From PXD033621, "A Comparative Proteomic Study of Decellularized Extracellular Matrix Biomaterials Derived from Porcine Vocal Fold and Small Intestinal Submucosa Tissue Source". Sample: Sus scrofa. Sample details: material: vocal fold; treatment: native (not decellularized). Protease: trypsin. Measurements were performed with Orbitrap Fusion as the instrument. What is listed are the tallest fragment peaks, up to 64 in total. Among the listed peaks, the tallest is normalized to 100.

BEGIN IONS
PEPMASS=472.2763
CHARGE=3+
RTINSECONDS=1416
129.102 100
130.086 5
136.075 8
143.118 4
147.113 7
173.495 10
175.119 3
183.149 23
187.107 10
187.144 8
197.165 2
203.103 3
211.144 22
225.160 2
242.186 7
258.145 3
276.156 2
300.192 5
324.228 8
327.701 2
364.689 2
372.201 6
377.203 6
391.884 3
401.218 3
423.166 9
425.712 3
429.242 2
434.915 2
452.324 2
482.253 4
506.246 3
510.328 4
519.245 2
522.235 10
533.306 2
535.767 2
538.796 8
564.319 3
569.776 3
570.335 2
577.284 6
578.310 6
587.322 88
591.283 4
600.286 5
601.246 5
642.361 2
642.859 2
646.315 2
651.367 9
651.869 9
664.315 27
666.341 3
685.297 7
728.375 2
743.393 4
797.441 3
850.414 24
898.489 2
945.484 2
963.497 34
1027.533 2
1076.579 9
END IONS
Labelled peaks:
y1 +K: 147.113
y2 +E: 276.156
y3 +T: 377.203
y4 +E: 506.246
y5 +A: 577.284
y6 +S: 664.315
y7 +K(cm): 850.414
y7^2: 425.712
y8 +L: 963.497
y8^2: 482.253
y9 +L: 1076.579
y9^2: 538.796
y10^2 +P: 587.322
y10^3: 391.884
y11^2 +K: 651.367
b2 +IK: 242.186
b4 +PL: 452.324
b10^2: 570.335
y1-18: 129.102
y1-17: 130.086
y2-18: 258.145
y8-18: 945.484
y10-18^2: 578.310
y11-18^2: 642.361
y11-17^2: 642.859
b2-17: 225.160
int PL-28: 183.149
int PL: 211.144
int LK(cm): 300.192
int PLL: 324.228
int PLLK(cm): 510.328
y11^2 13C: 651.869
Leading candidate: IKPLLK(cm)SAETEK (prob. 75%); else something else (prob. 25%)
Neutral mass: 1413.807 Da